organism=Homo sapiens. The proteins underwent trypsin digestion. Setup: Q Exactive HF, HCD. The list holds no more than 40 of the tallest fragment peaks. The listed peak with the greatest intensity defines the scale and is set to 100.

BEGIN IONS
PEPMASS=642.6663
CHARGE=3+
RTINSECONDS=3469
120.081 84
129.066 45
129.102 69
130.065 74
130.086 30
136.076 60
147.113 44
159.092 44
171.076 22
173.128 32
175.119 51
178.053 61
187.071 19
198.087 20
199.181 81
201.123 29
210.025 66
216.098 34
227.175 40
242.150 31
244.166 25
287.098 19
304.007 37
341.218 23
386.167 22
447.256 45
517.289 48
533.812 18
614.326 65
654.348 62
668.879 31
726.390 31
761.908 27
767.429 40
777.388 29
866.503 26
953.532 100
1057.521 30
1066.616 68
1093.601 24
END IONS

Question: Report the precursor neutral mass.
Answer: In daltons, 1924.977, from (m/z − 1.00728) × 3.

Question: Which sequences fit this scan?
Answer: AGSSTADGNVLSVLHGVWR [high]

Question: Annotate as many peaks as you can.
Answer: 175.119 is y1, 517.289 is y4, 654.348 is y5, 767.429 is y6, 866.503 is y7, 953.532 is y8, 1066.616 is y9, 533.812 is y9(2+), 668.879 is y12(2+), 726.390 is y13(2+), 761.908 is y14(2+), 129.066 is b2, 216.098 is b3, 198.087 is b3-18, 386.167 is b5-18, 287.098 is int(DGN), 159.092 is imm. W